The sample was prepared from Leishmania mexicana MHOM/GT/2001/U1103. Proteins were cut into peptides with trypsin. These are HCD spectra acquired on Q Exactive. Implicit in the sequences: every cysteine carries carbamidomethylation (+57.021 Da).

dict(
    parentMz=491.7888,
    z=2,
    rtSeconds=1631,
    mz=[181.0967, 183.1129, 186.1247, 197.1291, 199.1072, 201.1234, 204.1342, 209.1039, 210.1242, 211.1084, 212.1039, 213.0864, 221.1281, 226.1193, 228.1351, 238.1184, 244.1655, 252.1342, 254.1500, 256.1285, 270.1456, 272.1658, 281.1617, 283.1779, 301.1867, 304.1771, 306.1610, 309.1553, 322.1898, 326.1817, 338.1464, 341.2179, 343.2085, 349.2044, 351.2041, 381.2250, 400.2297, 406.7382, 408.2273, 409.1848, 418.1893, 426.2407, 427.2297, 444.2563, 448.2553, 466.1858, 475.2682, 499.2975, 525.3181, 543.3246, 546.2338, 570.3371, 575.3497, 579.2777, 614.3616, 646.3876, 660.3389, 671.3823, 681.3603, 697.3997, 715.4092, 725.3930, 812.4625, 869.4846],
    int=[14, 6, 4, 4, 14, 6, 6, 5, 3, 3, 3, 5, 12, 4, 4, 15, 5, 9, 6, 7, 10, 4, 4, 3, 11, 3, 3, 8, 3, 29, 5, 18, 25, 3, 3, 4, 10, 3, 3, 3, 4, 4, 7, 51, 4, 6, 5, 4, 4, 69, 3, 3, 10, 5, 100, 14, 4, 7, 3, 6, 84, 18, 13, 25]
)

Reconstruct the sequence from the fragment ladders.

Converting the precursor at m/z 491.7888 (2+) to neutral mass gives 981.563 Da.

y series | from C-terminus | start H2O + H+ (19.018):
y ion 343.2085: +324.1907 = a gap, left open
y ion 444.2563: +101.0478 = T
y ion 543.3246: +99.0683 = V
y ion 614.3616: +71.0370 = A
y ion 715.4092: +101.0476 = T
y ion 812.4625: +97.0533 = P
y ion 869.4846: +57.0221 = G
Delta (MH+ - last y): 113.09 = L/I

Result: LGPTAVT<gap 324.1907>, incomplete where a mass is shown. I and L are not distinguished.

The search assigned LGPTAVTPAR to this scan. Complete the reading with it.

The gap of 324.1907 is PAR, calculated 324.191.
The peptide's calculated mass is 981.561 Da.

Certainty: 99%
Fragment ions: 181.0967: internal PT-18; 183.1129: internal VT-18; 199.1072: internal PT; 201.1234: internal VT; 238.1184: internal GPT-18; 252.1342: internal PTA-18; 256.1285: internal GPT; 270.1456: internal PTA; 272.1658: y5(2+); 326.1817: y3-17; 343.2085: y3; 349.2044: y7-18(2+); 351.2041: b4-18; 406.7382: y8(2+); 427.2297: y4-17; 444.2563: y4; 525.3181: y5-18; 543.3246: y5; 614.3616: y6; 697.3997: y7-18; 715.4092: y7; 812.4625: y8; 869.4846: y9